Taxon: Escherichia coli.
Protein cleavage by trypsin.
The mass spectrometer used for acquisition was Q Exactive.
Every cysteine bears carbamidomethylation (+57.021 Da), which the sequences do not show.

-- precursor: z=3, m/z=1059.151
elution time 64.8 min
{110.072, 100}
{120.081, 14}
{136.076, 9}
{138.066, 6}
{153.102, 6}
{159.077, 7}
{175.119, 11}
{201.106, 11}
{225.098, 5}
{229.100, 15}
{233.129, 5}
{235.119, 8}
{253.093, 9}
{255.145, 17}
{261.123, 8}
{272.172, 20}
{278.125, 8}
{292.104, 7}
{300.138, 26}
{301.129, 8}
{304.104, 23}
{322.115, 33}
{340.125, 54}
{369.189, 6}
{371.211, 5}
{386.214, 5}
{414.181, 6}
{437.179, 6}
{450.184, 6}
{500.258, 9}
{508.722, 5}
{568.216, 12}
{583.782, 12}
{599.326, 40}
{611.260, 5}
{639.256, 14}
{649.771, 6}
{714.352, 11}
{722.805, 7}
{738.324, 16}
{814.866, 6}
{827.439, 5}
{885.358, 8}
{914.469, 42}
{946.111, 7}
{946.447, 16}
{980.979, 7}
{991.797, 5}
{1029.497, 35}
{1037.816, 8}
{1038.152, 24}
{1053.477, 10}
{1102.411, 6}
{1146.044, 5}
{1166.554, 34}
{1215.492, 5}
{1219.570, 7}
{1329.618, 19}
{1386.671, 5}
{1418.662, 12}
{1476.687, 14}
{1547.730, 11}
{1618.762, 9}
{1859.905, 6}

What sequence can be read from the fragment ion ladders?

The 3+ precursor at m/z 1059.151 corresponds to a neutral mass of 3174.431 Da.

y ladder from the C-terminus, baseline water + proton = 19.018:
y1 175.119: +156.101 = R
y2 272.172: +97.053 = P
y3 386.214: +114.042 = N
y4 500.258: +114.044 = N
y5 599.326: +99.068 = V
y6 714.352: +115.026 = D
y7 827.439: +113.087 = L/I
y8 914.469: +87.030 = S
y9 1029.497: +115.028 = D
y10 1166.554: +137.057 = H
y11 1329.618: +163.064 = Y
y12 1476.687: +147.069 = F
y13 1547.730: +71.043 = A
y14 1618.762: +71.032 = A
y 1859.905: +241.143 = possibly L/I + Q (order not shown)
From the last y ion up to MH+: 1315.53 = an open gap

From a start of one proton (1.007), the b ions read from the N-terminal end:
b 340.125: +339.118 = an open gap
b 437.179: +97.054 = P
b 568.216: +131.037 = M
b 639.256: +71.040 = A
b 738.324: +99.068 = V
b 885.358: +147.034 = M(+15.99)
b 1102.411: +217.053 = possibly C(+57.02) + G (order not shown)
b 1215.492: +113.081 = L/I

Between the cleavages of b 1215.492 and y 1859.905, by the precursor mass: 101.05 = T

What the steps support is {339.118}PMAVM(ox){217.053}LT{241.143}AAFYHDSLDVNNPR; they leave the rest open. Leu and Ile weigh the same, so both are written L.

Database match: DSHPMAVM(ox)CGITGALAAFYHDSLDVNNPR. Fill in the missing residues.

- DSH: calculated 339.118, observed 339.118
- C(cam)G: calculated 217.052, observed 217.053
- GAL: calculated 241.143, observed 241.143
The peptide's calculated mass is 3174.432 Da.

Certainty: 99%
Peaks accounted for: 175.12 -> y1 | 272.17 -> y2 | 386.21 -> y3 | 500.26 -> y4 | 599.33 -> y5 | 714.35 -> y6 | 827.44 -> y7 | 914.47 -> y8 | 1029.50 -> y9 | 1166.55 -> y10 | 583.78 -> y10++ | 1329.62 -> y11 | 1476.69 -> y12 | 1547.73 -> y13 | 1618.76 -> y14 | 1859.91 -> y17 | 980.98 -> y18++ | 1146.04 -> y21++ | 1219.57 -> y22++ | 1418.66 -> y26++ | 946.11 -> y26+++ | 991.80 -> y27+++ | 340.13 -> b3 | 437.18 -> b4 | 568.22 -> b5 | 639.26 -> b6 | 738.32 -> b7 | 885.36 -> b8 | 1102.41 -> b10 | 1215.49 -> b11 | 722.81 -> b14++ | 814.87 -> b16++ | 255.15 -> y2-NH3 | 369.19 -> y3-NH3 | 1386.67 -> y26-CH4SO++ | 322.12 -> b3-H2O | 649.77 -> b12-H2O++ | 611.26 -> a6 | 1037.82 -> p-CH4SO+++ | 1053.48 -> p-NH3+++ | 159.08 -> int. TG | 201.11 -> int. PM-CO | 225.10 -> int. SH | 229.10 -> int. PM | 235.12 -> int. HP | 253.09 -> int. HD | 300.14 -> int. PMA | 301.13 -> int. YH | 110.07 -> H immonium | 120.08 -> F immonium | 136.08 -> Y immonium | 946.45 -> y26+++ isotope | 1038.15 -> p-CH4SO+++ isotope